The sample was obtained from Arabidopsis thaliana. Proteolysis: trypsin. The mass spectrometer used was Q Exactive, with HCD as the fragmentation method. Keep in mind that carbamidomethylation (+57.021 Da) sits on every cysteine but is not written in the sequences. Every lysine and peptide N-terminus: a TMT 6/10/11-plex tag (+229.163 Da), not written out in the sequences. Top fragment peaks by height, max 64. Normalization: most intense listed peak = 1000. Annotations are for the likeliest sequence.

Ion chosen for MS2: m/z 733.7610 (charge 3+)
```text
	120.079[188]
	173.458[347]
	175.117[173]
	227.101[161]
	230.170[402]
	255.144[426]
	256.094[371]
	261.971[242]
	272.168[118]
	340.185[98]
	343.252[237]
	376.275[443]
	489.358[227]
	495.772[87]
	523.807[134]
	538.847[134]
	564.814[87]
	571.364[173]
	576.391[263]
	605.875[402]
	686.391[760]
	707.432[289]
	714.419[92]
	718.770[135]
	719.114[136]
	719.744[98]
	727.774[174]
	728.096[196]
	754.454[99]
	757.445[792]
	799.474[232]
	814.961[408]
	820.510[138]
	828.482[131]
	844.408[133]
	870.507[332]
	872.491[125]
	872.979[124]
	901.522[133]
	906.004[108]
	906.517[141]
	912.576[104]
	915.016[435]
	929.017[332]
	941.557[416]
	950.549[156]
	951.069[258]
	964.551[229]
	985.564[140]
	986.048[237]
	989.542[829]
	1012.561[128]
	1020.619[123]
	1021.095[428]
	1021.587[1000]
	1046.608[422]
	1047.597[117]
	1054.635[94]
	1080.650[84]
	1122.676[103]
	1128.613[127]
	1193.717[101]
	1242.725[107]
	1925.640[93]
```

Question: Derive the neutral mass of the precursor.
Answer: 2198.261 Da [(m/z − 1.00728) × 3].

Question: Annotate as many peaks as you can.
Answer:
175.117 → y1 +R
272.168 → y2 +P
989.542 → y9
757.445 → y14^2
814.961 → y15^2 +D
929.017 → y17^2 +LD
343.252 → b1 +L
571.364 → b3 +LD
686.391 → b4 +D
799.474 → b5 +L
870.507 → b6 +A
941.557 → b7 +A
1054.635 → b8 +L
605.875 → b9^2 +R
754.454 → b12^2 +PTV
915.016 → b15^2 +FSS
964.551 → b16^2 +V
255.144 → y2-NH3
1128.613 → y10-NH3
564.814 → y10-NH3^2
1193.717 → b9-NH3
906.004 → b15-H2O^2
906.517 → b15-NH3^2
728.096 → precursor-NH3^3
120.079 → F immonium
230.170 → tag ion

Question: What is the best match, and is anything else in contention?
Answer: LLDDLAALRPTVFSSVPR
Conf.: 99%

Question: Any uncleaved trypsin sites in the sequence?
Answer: The peptide contains none.